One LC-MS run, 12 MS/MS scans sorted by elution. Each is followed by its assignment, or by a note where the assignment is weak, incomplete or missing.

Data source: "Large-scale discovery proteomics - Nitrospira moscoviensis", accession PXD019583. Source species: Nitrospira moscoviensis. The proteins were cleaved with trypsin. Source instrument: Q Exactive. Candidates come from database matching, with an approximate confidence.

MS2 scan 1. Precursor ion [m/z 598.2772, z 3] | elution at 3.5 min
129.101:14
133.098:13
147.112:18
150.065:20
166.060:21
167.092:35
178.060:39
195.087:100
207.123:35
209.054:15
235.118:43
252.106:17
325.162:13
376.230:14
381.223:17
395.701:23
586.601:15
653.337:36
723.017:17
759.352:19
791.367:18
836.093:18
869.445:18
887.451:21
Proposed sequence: GHGTSSHGANPHGTNPHK [very likely]
Modified residues: none
Intensity explained: 66%
Order taken from the database: G1-H2, T4-N10, G13-N15, P16-H17
Labelled peaks: 195.087 = b2; 235.118 = PH internal; 653.337 = y6; 207.123 = PH-CO internal; 167.092 = a2; 395.701 = y7++; 887.451 = y8; 791.367 = y16-NH3++; 147.112 = y1; 869.445 = y8-H2O; 381.223 = y3; 252.106 = b3; 129.101 = y1-H2O

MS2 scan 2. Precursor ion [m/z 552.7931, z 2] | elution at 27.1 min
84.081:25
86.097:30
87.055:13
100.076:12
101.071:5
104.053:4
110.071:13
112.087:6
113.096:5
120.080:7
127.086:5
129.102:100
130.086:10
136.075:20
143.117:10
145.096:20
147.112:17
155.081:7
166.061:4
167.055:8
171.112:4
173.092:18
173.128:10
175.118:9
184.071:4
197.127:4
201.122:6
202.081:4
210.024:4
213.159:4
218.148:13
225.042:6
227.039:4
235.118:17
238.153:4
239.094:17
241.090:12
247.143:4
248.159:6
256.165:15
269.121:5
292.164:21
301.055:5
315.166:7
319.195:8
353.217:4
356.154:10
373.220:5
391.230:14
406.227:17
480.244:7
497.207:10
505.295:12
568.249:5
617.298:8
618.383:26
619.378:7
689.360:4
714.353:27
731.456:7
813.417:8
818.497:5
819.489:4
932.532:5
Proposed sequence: YKVPHFDAK [near certain]
Modified residues: none
Intensity explained: 44%
Order taken from the database: Y1-K2, F6-D7
Labelled peaks: 129.102 = y1-H2O; 714.353 = y6; 84.081 = Imm-K-NH3; 292.164 = b2; 136.075 = Imm-Y; 147.112 = y1; 391.230 = b3; 110.071 = Imm-H; 218.148 = y2; 130.086 = y1-NH3; 813.417 = y7; 617.298 = y5; 480.244 = y4; 315.166 = y3-H2O; 120.080 = Imm-F; 201.122 = y2-NH3; 568.249 = PHFDA internal; 373.220 = b3-H2O
Likely co-fragmented peptide: ATNSIIVSATK (2+, m/z 552.81): 173.092 = b2; 248.159 = y2; 319.195 = y3; 406.227 = y4; 505.295 = y5; 731.456 = y7; 818.497 = y8; 932.532 = y9

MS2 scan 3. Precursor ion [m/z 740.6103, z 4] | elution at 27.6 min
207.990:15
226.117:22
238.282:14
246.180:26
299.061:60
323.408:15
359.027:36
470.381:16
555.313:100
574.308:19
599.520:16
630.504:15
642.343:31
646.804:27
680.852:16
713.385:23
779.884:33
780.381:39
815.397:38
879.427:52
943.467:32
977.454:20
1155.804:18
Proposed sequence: EAKPQPTTQTHPAGNAQASTTEASPPDVK [very likely]
Modified residues: none
Intensity explained: 58%
Order taken from the database: E1-N15, A18-T20, T21-E22, P25-D27, V28-K29
Labelled peaks: 555.313 = y5; 879.427 = b17++; 780.381 = b15++ isotope; 815.397 = b16++; 779.884 = b15++; 943.467 = y9; 642.343 = y6; 246.180 = y2; 713.385 = y7; 226.117 = PQ internal

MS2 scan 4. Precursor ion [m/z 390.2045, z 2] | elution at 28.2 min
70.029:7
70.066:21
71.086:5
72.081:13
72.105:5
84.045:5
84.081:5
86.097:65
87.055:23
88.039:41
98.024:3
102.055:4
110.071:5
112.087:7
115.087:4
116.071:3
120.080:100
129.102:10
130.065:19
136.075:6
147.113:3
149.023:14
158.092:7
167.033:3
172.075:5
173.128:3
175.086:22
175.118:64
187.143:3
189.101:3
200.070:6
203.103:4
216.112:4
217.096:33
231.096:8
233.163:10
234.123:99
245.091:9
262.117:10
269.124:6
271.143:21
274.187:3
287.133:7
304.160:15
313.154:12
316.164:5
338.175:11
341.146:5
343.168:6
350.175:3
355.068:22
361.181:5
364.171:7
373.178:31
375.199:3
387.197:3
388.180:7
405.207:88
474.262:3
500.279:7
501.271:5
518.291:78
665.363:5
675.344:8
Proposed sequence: FGLSAER [toss-up]
Labelled peaks: 120.080 = Imm-F; 405.207 = b4; 86.097 = Imm-L/I; 175.118 = y1; 304.160 = y2; 112.087 = Imm-R-NH3; 158.092 = y1-NH3; 287.133 = y2-NH3; 84.045 = Imm-E-H2O; 102.055 = Imm-E; 375.199 = y3; 387.197 = b4-H2O

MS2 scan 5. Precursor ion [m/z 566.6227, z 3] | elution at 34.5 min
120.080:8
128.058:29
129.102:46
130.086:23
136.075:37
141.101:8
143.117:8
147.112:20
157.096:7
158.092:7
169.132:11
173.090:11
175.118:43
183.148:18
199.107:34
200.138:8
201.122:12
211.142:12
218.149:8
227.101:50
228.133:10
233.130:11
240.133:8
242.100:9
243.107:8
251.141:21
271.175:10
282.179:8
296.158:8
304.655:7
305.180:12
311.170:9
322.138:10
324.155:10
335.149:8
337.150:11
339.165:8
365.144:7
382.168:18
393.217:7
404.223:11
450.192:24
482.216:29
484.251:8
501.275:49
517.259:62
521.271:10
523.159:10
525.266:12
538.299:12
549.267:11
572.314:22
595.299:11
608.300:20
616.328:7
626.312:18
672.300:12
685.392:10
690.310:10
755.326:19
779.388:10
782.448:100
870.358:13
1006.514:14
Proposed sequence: EKGDLM(+15.99)PEPLAPSAAR [very likely]
Modified residues: oxidation on M6
Intensity explained: 35%
Order taken from the database: E1-M6, P7-E8, S13-A15
Labelled peaks: 782.448 = y8; 501.275 = y5; 175.118 = y1; 450.192 = b8-NH3++; 572.314 = y6; 251.141 = y5++; 626.312 = y12-NH3++; 672.300 = b6-H2O; 525.266 = b5-H2O; 337.150 = b6-NH3++; 404.223 = y4; 324.155 = PEP internal; 690.310 = b6; 685.392 = y7; 282.179 = PLA internal; 240.133 = b2-H2O; 484.251 = y5-NH3; 158.092 = y1-NH3

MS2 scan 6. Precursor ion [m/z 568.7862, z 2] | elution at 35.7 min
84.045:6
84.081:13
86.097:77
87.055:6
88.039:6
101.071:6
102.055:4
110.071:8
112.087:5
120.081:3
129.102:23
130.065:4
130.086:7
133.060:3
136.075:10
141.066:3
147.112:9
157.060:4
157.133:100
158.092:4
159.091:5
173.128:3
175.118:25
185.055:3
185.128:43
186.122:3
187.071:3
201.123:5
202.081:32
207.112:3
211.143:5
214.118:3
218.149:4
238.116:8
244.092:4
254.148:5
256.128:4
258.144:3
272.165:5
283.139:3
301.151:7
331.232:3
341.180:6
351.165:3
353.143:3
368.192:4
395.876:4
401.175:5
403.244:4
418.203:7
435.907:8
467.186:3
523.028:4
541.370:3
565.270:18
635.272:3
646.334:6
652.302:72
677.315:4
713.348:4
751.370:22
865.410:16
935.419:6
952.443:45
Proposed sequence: ALSNVSFNER [near certain]
Modified residues: none
Intensity explained: 73%
Order taken from the database: A1-L2, N8-E9
Labelled peaks: 157.133 = a2; 86.097 = Imm-L/I; 652.302 = y5; 952.443 = y8; 185.128 = b2; 202.081 = SN internal; 175.118 = y1; 751.370 = y6; 565.270 = y4; 865.410 = y7; 301.151 = SNV internal; 418.203 = y3; 935.419 = y8-NH3; 87.055 = Imm-N; 84.045 = Imm-E-H2O; 112.087 = Imm-R-NH3; 201.123 = LS internal; 401.175 = y3-NH3; 254.148 = b3-H2O; 102.055 = Imm-E; 158.092 = y1-NH3; 244.092 = NE internal; 368.192 = b4-H2O; 214.118 = NV internal; 635.272 = y5-NH3; 120.081 = Imm-F; 283.139 = SNV-H2O internal; 173.128 = LS-CO internal; 186.122 = NV-CO internal

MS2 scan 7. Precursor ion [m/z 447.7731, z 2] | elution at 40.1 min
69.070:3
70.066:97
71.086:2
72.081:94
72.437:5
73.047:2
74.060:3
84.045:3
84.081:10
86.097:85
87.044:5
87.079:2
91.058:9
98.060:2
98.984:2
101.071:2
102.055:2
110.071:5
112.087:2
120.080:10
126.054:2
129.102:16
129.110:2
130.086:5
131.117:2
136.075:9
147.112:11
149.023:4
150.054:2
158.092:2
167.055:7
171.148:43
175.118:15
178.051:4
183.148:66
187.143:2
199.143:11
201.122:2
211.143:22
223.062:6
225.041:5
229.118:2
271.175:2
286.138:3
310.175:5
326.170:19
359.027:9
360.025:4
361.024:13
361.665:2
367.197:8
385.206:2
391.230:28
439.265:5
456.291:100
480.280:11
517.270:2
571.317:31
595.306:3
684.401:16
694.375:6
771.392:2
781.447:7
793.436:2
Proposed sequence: IPIDPAIR [near certain]
Modified residues: none
Intensity explained: 57%
Order taken from the database: P5-I7
Labelled peaks: 456.291 = y4; 70.066 = Imm-P; 86.097 = Imm-L/I; 183.148 = a2; 571.317 = y5; 391.230 = y7++; 211.143 = b2; 326.170 = PID internal; 684.401 = y6; 175.118 = y1; 781.447 = y7; 201.122 = ID-CO internal; 229.118 = ID internal; 158.092 = y1-NH3; 112.087 = Imm-R-NH3; 271.175 = y2-NH3
Likely co-fragmented peptide: VVVDIGYK (2+, m/z 446.76): 147.112 = y1; 199.143 = b2; 310.175 = y2; 367.197 = y3; 480.280 = y4; 595.306 = y5; 694.375 = y6; 793.436 = y7

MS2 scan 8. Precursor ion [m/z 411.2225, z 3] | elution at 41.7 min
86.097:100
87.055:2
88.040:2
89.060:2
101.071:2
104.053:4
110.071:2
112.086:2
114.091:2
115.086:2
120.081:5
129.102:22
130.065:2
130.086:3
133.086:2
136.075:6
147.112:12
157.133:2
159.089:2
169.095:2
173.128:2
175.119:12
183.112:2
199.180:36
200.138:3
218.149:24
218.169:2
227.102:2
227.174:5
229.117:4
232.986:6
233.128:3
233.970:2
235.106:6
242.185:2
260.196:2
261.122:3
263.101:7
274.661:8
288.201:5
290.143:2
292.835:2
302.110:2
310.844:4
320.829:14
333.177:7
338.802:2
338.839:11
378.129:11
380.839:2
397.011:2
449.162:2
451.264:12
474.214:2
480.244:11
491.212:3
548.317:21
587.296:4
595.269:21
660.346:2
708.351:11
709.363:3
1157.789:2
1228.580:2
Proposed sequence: ILPALDDEFAK [very likely]
Modified residues: none
Intensity explained: 47%
Order taken from the database: P3-E8
Labelled peaks: 86.097 = Imm-L/I; 199.180 = a2; 218.149 = y2; 129.102 = y1-H2O; 147.112 = y1; 120.081 = Imm-F; 227.174 = b2; 229.117 = LD internal; 200.138 = y2-H2O; 130.086 = y1-NH3; 88.040 = Imm-D; 183.112 = y3++

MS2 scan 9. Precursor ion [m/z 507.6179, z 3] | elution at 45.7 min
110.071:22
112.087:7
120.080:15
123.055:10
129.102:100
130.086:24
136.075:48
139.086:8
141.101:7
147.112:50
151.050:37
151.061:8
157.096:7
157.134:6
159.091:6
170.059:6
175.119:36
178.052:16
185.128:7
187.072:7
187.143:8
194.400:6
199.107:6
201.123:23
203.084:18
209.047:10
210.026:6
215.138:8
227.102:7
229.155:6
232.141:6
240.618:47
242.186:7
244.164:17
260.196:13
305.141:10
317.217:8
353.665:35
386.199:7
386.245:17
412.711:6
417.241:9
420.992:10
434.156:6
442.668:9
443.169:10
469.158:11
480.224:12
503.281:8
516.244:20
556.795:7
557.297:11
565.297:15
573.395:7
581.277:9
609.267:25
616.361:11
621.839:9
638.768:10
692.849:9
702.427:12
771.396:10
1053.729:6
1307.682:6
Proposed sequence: HRADEPLETVLLK [near certain]
Modified residues: none
Intensity explained: 44%
Order taken from the database: H1-D4, T9-V10
Labelled peaks: 129.102 = y1-H2O; 147.112 = y1; 240.618 = b4++; 353.665 = b6++; 609.267 = b5; 130.086 = y1-NH3; 110.071 = Imm-H; 516.244 = b9-H2O++; 260.196 = y2; 702.427 = y6; 480.224 = b4; 305.141 = b5++; 581.277 = a5; 187.143 = y3++; 573.395 = y5; 112.087 = Imm-R-NH3; 242.186 = y2-H2O

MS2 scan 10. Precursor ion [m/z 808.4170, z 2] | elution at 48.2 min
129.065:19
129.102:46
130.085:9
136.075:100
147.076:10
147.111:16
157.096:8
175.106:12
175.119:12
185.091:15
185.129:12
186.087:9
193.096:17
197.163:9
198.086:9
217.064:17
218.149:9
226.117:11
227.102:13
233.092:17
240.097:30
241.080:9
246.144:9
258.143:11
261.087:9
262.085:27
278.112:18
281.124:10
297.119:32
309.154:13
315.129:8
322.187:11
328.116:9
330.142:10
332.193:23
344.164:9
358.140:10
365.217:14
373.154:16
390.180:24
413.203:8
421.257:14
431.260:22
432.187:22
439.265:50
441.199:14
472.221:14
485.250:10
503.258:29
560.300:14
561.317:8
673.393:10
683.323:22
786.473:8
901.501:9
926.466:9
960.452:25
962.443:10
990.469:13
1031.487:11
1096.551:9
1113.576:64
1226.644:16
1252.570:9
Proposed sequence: M(+15.99)NKLPDDIIEVGQK [near certain]
Modified residues: oxidation on M1
Intensity explained: 42%
Order taken from the database: M1-N2, P5-D6, G12-Q13
Labelled peaks: 1113.576 = y10; 439.265 = b4-CH4SO; 129.102 = y1-H2O; 503.258 = b4; 262.085 = b2; 390.180 = b3; 332.193 = y3; 431.260 = y4; 683.323 = PDDIIE internal; 373.154 = b3-NH3; 1226.644 = y11; 147.111 = y1; 441.199 = LPDD internal; 560.300 = y5; 258.143 = y2-NH3; 673.393 = y6; 485.250 = b4-H2O; 1096.551 = y10-NH3; 901.501 = y8; 198.086 = b2-CH4SO; 130.085 = y1-NH3; 786.473 = y7

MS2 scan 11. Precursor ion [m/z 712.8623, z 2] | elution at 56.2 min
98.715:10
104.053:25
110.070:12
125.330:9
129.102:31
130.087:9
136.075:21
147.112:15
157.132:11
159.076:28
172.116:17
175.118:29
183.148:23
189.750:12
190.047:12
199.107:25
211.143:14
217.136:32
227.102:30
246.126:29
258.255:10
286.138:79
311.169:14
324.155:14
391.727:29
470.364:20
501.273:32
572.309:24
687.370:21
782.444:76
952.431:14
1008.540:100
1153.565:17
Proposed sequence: GDLMPEPLAPSAAR [very likely]
Modified residues: none
Intensity explained: 62%
Order taken from the database: G1-L3, P5-E6, P7-L8, P10-A13
Labelled peaks: 1008.540 = y10; 286.138 = b3; 782.444 = y8; 501.273 = y5; 227.102 = PE internal; 175.118 = y1; 391.727 = y8++; 159.076 = SA internal; 104.053 = Imm-M; 199.107 = PE-CO internal; 572.309 = y6; 183.148 = PL-CO internal; 211.143 = PL internal; 324.155 = PEP internal

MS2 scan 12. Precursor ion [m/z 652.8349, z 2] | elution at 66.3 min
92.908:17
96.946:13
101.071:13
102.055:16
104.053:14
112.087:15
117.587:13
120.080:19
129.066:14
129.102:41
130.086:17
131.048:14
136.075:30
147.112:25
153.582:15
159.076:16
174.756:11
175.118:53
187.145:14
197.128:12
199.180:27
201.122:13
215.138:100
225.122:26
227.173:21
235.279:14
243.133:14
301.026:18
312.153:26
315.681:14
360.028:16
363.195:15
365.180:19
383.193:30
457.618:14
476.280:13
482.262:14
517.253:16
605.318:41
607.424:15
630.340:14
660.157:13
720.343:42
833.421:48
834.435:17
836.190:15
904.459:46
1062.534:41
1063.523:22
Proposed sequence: ELSAALDELTSR [near certain]
Modified residues: none
Intensity explained: 50%
Order taken from the database: E1-L2, S3-A4, T10-S11
Labelled peaks: 215.138 = a2; 175.118 = y1; 833.421 = y7; 904.459 = y8; 720.343 = y6; 605.318 = y5; 1062.534 = y10; 383.193 = b4-H2O; 312.153 = b3-H2O; 225.122 = b2-H2O; 159.076 = SA internal; 102.055 = a1; 363.195 = y3; 112.087 = Imm-R-NH3; 243.133 = b2; 476.280 = y4; 201.122 = LS internal